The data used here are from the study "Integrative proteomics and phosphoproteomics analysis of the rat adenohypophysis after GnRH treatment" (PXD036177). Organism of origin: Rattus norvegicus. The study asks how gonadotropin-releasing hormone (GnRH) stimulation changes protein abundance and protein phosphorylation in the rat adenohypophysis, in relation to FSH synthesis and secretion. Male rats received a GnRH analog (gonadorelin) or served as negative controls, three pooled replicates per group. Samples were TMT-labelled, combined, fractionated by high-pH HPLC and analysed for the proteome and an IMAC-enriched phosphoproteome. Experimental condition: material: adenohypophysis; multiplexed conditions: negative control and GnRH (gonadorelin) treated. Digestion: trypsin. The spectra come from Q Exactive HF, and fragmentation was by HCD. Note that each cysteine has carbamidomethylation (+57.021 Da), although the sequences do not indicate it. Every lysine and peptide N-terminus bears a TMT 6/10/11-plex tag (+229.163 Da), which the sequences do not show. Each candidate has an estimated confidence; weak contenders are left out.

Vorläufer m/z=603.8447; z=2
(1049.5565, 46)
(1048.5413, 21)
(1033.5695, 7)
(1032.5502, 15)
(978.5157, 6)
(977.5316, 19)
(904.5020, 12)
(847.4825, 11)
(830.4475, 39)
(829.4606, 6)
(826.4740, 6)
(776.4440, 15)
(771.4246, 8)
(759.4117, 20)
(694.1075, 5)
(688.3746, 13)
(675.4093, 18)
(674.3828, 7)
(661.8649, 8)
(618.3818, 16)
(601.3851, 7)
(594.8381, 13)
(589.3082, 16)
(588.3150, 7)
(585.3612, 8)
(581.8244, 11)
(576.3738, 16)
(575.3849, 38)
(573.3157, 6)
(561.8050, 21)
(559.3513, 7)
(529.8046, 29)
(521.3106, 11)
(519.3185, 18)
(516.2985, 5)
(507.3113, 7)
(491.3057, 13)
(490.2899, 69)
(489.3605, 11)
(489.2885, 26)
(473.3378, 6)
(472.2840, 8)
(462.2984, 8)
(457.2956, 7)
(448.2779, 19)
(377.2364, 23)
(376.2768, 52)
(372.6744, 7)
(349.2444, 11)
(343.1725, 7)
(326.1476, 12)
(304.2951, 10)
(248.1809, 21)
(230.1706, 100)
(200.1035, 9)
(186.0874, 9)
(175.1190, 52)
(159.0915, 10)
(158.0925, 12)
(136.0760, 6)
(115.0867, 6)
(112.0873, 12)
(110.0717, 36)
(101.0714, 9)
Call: FAAVGTAGQR (confidence 0.99)
Chemical formula: C50[13C]4H88N15[15N]O15
Monoisotopic mass: 1205.6720 Da
Bond coverage: 9 of 9
Protein: Alpha-aminoadipic semialdehyde dehydrogenase (Aldh7a1, Q64057)
Measured neutral mass: 1205.675 Da
Cleavage: one end was not made by the enzyme
Order taken from the database: none
Assigned peaks: 175.1190: y1 | 589.3082: y6 | 688.3746: y7 | 759.4117: y8 | 830.4475: y9 | 377.2364: b1 | 448.2779: b2 | 519.3185: b3 | 618.3818: b4 | 675.4093: b5 | 776.4440: b6 | 847.4825: b7 | 904.5020: b8 | 1032.5502: b9 | 158.0925: y1-NH3 | 343.1725: y3-NH3 | 829.4606: b7-H2O | 349.2444: a1 | 594.8381: prec-H2O++ | 101.0714: immonium Q | 112.0873: immonium R-NH3 | 230.1706: cleaved tag